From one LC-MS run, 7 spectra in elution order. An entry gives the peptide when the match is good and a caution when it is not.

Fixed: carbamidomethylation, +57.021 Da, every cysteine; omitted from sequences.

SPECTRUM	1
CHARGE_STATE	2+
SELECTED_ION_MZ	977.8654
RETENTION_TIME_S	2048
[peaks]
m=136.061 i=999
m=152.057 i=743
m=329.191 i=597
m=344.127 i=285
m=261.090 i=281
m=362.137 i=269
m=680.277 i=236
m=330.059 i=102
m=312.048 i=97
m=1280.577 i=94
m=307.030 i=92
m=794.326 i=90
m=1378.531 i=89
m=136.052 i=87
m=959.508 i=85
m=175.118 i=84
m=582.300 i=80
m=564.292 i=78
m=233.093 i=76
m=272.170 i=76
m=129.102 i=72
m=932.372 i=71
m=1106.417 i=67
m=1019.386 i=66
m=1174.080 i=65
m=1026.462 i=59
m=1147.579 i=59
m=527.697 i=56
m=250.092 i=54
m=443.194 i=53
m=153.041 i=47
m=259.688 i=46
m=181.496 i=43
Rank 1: METVSNAS[Phospho]SSSNPSS[Phospho]PGR [25%]; or METVSNASS[Phospho]SSNPSS[Phospho]PGR [25%]; or METVS[Phospho]NASSSSNPSS[Phospho]PGR [20%]; or METVSNASSS[Phospho]SNPSS[Phospho]PGR [5%]
The peaks do not settle the modification site.
Peak annotations (first sequence):
175.118 → y1
233.093 → a2
261.090 → b2
329.191 → y3
344.127 → b3-H2O
362.137 → b3
443.194 → b4-H2O
582.300 → y6-H3PO4
680.277 → y6
794.326 → y7

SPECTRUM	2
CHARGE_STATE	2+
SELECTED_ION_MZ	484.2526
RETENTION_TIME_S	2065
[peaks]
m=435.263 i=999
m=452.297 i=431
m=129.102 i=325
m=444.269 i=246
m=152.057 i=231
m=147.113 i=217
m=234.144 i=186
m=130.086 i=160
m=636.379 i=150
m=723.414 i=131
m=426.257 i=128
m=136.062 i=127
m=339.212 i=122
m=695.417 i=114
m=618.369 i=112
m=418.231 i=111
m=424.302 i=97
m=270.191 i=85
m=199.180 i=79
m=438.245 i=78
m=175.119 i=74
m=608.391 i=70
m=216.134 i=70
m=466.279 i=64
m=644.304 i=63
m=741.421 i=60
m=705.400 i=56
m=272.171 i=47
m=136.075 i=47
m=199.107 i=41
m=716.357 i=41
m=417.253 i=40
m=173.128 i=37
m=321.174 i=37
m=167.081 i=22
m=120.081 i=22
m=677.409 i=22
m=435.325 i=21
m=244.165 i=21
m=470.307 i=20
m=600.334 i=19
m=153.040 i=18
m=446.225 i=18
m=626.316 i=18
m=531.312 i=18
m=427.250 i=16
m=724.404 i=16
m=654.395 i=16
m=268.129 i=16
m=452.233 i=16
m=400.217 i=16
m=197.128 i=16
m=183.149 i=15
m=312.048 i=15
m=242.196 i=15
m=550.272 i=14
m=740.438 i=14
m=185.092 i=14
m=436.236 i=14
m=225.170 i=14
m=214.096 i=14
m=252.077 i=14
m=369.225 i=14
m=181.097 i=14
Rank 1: RLS[Phospho]LPSSK [99%]
Elemental formula: C38H71N12O15P; Share of listed intensity explained: 59%
Peak annotations:
129.102 → y1-H2O
130.086 → y1-NH3
147.113 → y1
167.081 → int(PS-H2O)
185.092 → int(PS)
216.134 → y2-H2O
234.144 → y2
242.196 → a2
270.191 → b2
321.174 → y3
339.212 → b3-H3PO4
400.217 → y4-H2O
418.231 → y4
435.263 → prec-H3PO4++
452.297 → b4-H3PO4
531.312 → y5
550.272 → b4
600.334 → y6-H3PO4
636.379 → b6-H3PO4
716.357 → b6-H2O
723.414 → b7-H3PO4

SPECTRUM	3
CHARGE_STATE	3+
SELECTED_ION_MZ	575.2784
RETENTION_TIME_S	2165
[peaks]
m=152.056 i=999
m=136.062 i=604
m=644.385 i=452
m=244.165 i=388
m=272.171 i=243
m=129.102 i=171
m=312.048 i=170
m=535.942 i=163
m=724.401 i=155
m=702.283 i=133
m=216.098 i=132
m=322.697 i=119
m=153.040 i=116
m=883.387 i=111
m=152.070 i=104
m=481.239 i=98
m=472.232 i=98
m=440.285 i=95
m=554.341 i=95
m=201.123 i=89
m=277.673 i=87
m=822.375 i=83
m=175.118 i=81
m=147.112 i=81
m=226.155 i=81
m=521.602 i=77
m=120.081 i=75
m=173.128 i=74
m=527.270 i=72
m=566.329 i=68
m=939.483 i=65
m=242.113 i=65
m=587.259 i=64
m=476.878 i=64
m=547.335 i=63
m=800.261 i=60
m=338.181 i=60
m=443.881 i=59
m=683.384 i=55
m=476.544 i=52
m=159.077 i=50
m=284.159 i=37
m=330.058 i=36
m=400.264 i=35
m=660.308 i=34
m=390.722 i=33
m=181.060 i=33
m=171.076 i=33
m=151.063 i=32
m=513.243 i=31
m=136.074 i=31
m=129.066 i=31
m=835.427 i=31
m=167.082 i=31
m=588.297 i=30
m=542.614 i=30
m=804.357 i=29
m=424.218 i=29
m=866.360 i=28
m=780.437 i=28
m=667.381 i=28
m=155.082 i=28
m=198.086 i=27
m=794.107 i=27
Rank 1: ISTASQVSQGTGS[Phospho]PVPK [95%]
Elemental formula: C69H119N20O29P; Share of listed intensity explained: 22%
Peak annotations:
129.102 → y1-H2O
147.112 → y1
173.128 → a2
201.123 → b2
226.155 → y2-H2O
244.165 → y2
284.159 → b3-H2O
440.285 → y4
542.614 → prec-H3PO4+++
566.329 → y6-H3PO4
588.297 → b6
667.381 → y7-H3PO4
724.401 → y8-H3PO4
804.357 → y8-H2O
822.375 → y8
939.483 → y10-H3PO4

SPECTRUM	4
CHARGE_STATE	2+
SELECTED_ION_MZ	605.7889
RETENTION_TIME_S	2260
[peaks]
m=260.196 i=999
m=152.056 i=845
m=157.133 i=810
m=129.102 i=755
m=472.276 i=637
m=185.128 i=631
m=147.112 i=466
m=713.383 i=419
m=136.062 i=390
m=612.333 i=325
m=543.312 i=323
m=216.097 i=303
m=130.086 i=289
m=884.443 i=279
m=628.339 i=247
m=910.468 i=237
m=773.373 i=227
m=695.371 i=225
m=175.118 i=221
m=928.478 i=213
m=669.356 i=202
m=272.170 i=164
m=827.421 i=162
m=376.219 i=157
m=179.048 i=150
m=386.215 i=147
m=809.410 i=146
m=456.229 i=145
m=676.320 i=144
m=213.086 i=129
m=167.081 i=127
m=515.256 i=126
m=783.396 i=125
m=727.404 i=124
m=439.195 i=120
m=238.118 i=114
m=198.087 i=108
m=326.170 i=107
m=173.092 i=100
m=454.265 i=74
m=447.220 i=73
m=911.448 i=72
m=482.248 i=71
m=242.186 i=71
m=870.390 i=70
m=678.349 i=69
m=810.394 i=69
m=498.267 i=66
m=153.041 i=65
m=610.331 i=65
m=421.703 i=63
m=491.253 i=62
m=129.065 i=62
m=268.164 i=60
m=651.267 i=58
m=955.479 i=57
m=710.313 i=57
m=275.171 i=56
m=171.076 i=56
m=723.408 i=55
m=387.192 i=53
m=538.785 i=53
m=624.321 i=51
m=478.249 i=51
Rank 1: LATNTS[Phospho]APDLK [98%]
Elemental formula: C48H84N13O21P; Share of listed intensity explained: 54%
Peak annotations:
129.102 → y1-H2O
130.086 → y1-NH3
147.112 → y1
157.133 → a2
173.092 → int(AT)
185.128 → b2
198.087 → int(TN-H2O)
213.086 → int(PD)
216.097 → int(TN)
242.186 → y2-H2O
260.196 → y2
268.164 → b3-H2O
326.170 → int(PDL)
454.265 → y4-H2O
472.276 → y4
543.312 → y5
612.333 → y6-H3PO4
710.313 → y6
713.383 → y7-H3PO4
827.421 → y8-H3PO4
928.478 → y9-H3PO4

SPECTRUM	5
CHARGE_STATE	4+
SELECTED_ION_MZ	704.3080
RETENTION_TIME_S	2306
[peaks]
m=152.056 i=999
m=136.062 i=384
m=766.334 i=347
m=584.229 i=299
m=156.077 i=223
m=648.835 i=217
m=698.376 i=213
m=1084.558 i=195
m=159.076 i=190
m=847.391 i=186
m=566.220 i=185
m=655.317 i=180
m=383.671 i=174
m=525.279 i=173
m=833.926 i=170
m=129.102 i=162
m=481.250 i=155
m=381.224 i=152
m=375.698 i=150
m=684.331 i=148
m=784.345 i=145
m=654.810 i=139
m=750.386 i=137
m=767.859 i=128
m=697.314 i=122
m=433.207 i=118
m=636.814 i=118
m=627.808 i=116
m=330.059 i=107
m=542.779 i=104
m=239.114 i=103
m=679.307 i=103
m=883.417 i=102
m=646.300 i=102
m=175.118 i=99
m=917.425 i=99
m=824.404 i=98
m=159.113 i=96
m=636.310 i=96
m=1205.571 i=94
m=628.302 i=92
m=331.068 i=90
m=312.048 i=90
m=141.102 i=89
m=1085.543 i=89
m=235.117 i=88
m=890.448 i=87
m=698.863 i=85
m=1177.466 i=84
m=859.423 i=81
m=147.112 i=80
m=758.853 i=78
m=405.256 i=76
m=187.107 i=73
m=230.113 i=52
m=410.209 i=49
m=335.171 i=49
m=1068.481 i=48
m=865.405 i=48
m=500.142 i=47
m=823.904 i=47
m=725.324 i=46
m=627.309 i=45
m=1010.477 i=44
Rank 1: HTEDTISVASSLHSS[Phospho]PPAS[Phospho]PQGSPHK [55%]; or HTEDTISVAS[Phospho]SLHSSPPAS[Phospho]PQGSPHK [15%]; or HTEDTISVASSLHS[Phospho]SPPAS[Phospho]PQGSPHK [10%]; or HTEDTISVASS[Phospho]LHSSPPAS[Phospho]PQGSPHK [5%]
The peaks do not settle the modification site.
Peak annotations (first sequence):
129.102 → y1-H2O
147.112 → y1
239.114 → b2
375.698 → y7++
381.224 → y3
383.671 → b7-H2O++
410.209 → y8-H3PO4++
433.207 → b8-H2O++
525.279 → y5
542.779 → y11-H3PO4++
566.220 → b5-H2O
584.229 → b5
636.310 → y6-NH3
679.307 → b6-H2O
697.314 → b6
750.386 → y7
766.334 → b7-H2O
767.859 → b15-H3PO4++
784.345 → b7
865.405 → b8-H2O
883.417 → b8
890.448 → y9-H3PO4
917.425 → y18-H3PO4++
1010.477 → y20-H3PO4++
1084.558 → y11-H3PO4

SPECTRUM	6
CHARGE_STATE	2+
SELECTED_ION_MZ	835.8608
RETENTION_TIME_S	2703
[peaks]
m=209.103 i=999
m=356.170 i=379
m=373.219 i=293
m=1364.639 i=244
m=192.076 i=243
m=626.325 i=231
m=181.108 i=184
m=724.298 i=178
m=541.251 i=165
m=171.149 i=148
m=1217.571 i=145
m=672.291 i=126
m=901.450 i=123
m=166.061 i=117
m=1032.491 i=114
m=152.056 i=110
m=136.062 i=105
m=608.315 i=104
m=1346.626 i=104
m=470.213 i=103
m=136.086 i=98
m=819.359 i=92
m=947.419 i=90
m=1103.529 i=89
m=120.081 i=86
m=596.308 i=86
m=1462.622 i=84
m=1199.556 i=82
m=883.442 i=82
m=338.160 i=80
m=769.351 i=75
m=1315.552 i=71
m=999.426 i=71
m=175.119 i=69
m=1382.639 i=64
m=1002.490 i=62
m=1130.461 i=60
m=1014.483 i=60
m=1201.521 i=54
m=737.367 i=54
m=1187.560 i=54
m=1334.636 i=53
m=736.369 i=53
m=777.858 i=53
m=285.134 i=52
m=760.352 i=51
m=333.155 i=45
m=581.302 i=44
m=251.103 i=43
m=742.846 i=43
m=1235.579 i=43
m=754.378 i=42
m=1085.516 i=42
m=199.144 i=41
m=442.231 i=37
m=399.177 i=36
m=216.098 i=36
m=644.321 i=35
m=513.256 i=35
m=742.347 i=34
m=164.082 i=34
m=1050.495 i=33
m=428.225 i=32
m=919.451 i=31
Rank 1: AHFNAMFQPSS[Phospho]PTR [90%]; or AHFNAMFQPS[Phospho]SPTR [5%]
The peaks do not settle the modification site.
Elemental formula: C70H104N21O23PS; Share of listed intensity explained: 64%
Peak annotations (first sequence):
120.081 → F immonium
175.119 → y1
181.108 → a2
209.103 → b2
285.134 → int(HF)
333.155 → int(FNA)
338.160 → b3-H2O
356.170 → b3
373.219 → y3
399.177 → int(HFN)
470.213 → b4
513.256 → a5
541.251 → b5
626.325 → y6-H3PO4
672.291 → b6
724.298 → y6
754.378 → y7-H3PO4
819.359 → b7
901.450 → y8-H3PO4
947.419 → b8
999.426 → y8
1032.491 → y9-H3PO4
1103.529 → y10-H3PO4
1130.461 → y9
1217.571 → y11-H3PO4
1315.552 → y11
1364.639 → y12-H3PO4
1462.622 → y12

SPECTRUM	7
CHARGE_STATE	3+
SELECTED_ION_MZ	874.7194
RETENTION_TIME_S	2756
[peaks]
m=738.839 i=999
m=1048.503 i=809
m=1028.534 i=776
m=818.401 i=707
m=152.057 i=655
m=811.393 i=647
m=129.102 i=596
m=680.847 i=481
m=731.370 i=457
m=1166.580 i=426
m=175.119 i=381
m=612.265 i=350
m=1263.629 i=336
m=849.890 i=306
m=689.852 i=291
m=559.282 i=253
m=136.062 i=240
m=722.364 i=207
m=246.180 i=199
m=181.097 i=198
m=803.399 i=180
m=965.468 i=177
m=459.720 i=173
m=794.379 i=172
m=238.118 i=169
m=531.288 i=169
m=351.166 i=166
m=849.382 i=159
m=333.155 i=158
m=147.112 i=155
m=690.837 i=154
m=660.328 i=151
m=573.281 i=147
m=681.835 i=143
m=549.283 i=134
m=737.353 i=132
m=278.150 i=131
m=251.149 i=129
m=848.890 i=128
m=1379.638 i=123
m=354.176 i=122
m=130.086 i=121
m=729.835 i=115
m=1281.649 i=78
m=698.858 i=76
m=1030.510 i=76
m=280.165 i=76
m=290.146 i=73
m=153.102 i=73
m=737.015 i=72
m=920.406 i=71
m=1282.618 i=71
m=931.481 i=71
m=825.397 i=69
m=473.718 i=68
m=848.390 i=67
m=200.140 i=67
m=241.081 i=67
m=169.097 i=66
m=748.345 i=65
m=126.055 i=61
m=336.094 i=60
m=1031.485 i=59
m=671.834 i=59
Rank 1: KAPAGQEEPGT[Phospho]PPSS[Phospho]PLSAEQLDR [95%]
Elemental formula: C104H170N30O45P2; Share of listed intensity explained: 49%
Peak annotations:
169.097 → int(AP)
175.119 → y1
200.140 → b2
280.165 → b3-NH3
290.146 → y2
336.094 → int(PGT[Phospho])
354.176 → int(PAGQ)
531.288 → y4
549.283 → y10-H3PO4++
573.281 → b12-H3PO4++
612.265 → int(PAGQEE)
660.328 → y5
689.852 → y13-H3PO4++
729.835 → y13-H2O++
731.370 → y6
738.839 → y13++
811.393 → b8
818.401 → y7
931.481 → y8
965.468 → b10
1028.534 → y9
1048.503 → b11-H3PO4
1281.649 → y12-H3PO4

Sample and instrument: Sample organism: Homo sapiens. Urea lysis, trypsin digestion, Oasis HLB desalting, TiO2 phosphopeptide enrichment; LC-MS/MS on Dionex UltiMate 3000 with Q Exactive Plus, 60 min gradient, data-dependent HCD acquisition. Sample details: material: cancer cell line. The peptides come from proteins digested with trypsin. The peptide ions were fragmented by HCD; the mass spectrometer was Q Exactive Plus.